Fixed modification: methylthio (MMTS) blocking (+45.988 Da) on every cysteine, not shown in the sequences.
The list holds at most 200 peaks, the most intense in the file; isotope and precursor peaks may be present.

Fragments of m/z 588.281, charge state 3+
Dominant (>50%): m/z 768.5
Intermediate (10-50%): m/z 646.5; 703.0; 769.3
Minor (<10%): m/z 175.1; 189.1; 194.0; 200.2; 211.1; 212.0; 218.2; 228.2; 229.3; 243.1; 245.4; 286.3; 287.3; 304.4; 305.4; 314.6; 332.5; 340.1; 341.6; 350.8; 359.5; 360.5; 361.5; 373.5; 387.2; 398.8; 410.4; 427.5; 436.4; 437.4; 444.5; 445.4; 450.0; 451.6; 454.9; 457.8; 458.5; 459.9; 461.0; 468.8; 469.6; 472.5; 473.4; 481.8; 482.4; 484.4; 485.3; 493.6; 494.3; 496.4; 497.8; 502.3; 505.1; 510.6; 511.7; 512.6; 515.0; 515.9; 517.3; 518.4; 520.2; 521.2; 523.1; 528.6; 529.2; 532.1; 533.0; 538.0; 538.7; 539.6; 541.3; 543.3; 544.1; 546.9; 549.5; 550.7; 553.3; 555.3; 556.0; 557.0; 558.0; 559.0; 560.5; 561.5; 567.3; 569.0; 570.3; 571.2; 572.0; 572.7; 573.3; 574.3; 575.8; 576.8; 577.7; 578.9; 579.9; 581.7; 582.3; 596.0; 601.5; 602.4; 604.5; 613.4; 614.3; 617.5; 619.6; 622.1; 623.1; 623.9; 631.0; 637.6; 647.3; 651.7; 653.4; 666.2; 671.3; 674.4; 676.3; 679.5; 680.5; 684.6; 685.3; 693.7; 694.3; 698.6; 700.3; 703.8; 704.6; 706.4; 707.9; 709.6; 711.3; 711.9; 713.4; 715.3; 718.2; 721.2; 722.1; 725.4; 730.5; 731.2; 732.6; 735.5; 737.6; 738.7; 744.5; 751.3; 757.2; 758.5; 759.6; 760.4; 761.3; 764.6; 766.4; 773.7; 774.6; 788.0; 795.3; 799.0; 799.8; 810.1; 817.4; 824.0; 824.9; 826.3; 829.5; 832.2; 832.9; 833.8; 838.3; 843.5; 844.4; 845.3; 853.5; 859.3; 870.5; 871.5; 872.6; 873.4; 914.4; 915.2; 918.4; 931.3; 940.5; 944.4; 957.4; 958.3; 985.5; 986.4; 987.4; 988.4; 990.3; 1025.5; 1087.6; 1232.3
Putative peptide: VQMIEEDLERSEER
Match confidence: 99%
PTMs: none; Elemental formula: C71H119N21O29S; Calculated monoisotopic mass: 1761.8203 Da; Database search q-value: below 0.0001; Measured neutral mass: 1761.821 Da
Peaks accounted for:
646.5: y10++
703.0: y11++
768.5: y12++
228.2: b2
359.5: b3
360.5: b3 isotope

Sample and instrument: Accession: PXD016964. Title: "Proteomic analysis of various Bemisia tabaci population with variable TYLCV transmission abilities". Species sampled: Bemisia tabaci. Recorded for this sample: material: whole adult insects; medium: cotton seedlings. Digestion enzyme: trypsin. Instrument: LTQ Orbitrap Velos. Fragment m/z values are accurate only to about 0.5.